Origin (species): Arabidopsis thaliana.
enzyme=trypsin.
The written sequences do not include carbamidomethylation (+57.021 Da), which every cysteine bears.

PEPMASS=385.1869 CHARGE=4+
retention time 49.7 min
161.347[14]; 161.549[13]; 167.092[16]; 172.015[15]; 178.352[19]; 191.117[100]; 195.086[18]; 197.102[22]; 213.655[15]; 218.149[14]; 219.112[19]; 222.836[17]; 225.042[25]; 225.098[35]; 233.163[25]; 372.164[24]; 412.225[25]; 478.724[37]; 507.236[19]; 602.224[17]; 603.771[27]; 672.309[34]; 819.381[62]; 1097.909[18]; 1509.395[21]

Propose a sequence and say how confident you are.
- AFLYSHFMEGHAK - confident, 99%

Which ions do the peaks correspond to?
167.092: GH-CO internal, 191.117: a(2), 195.086: GH internal, 197.102: SH-CO internal, 218.149: y(2), 219.112: b(2), 225.098: SH internal, 372.164: SHF internal, 412.225: y(4), 478.724: y(8)^2, 603.771: y(10)^2, 672.309: y(6), 819.381: y(7)

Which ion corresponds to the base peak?
m/z: 191.117 | Ion: a(2) | Description: the first 2 residues (AF), charge 1+, minus CO

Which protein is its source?
Transducin/WD40 repeat-like superfamily protein (TWD40-1, F4J0P2), residues 413 to 425; it is shared, with other genes numbering 4.

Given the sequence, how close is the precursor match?
Since the calculated m/z is 385.1869, the error works out to +0.1 ppm.